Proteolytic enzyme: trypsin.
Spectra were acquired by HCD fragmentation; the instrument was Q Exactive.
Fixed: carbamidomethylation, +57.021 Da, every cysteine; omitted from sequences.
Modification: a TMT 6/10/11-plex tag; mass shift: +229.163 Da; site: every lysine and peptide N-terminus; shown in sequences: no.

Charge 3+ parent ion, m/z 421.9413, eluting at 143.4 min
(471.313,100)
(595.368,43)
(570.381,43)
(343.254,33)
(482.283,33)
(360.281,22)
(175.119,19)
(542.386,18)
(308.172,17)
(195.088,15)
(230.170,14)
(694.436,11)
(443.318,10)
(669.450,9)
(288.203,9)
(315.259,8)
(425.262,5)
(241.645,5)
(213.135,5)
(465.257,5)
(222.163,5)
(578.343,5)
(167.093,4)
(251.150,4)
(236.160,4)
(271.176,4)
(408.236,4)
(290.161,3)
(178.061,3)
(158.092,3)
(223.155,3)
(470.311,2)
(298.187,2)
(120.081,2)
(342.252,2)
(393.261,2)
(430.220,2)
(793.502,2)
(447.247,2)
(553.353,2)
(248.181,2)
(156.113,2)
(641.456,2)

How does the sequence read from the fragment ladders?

A precursor at m/z 421.9413 with charge 3+ means a neutral mass of 1262.802 Da.

Stepping through the y ions from the C-terminus, beginning from water plus a proton (19.018):
y1 175.119: +156.101 = R
y2 288.203: +113.084 = L/I
y3 425.262: +137.059 = H
y4 482.283: +57.021 = G
y5 595.368: +113.085 = L/I
y6 694.436: +99.068 = V
y7 793.502: +99.066 = V
Intact peptide (MH+) less the final y ion: 470.31 = a gap that could be L/I + Q, after taking off the terminal +229.16

Start at 1.007 (a proton) and follow the b series from the N-terminus:
b1 343.254: +342.247 = L/I with the terminal +229.16
b2 471.313: +128.059 = Q
b3 570.381: +99.068 = V
b4 669.450: +99.069 = V

For the matched peptide, LQVVLGHLR, the calculated mass is 1262.803 Da. The masses do not tell L from I, so that choice is not read from the ladders.

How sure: near certain
What each peak is:
y1 175.119
y2 288.203
y3 425.262
y3++ 213.135
y4 482.283
y4++ 241.645
y5 595.368
y5++ 298.187
y6 694.436
y7 793.502
b1 343.254
b2 471.313
b3 570.381
b4 669.450
y1-NH3 158.092
y2-NH3 271.176
y3-NH3 408.236
y4-NH3 465.257
y5-NH3 578.343
b3-NH3 553.353
a1 315.259
a2 443.318
a3 542.386
a4 641.456
internal-GH-CO 167.093
internal-GH 195.088
internal-HL-CO 223.155
internal-HL 251.150
internal-LGH 308.172
intact tag 230.170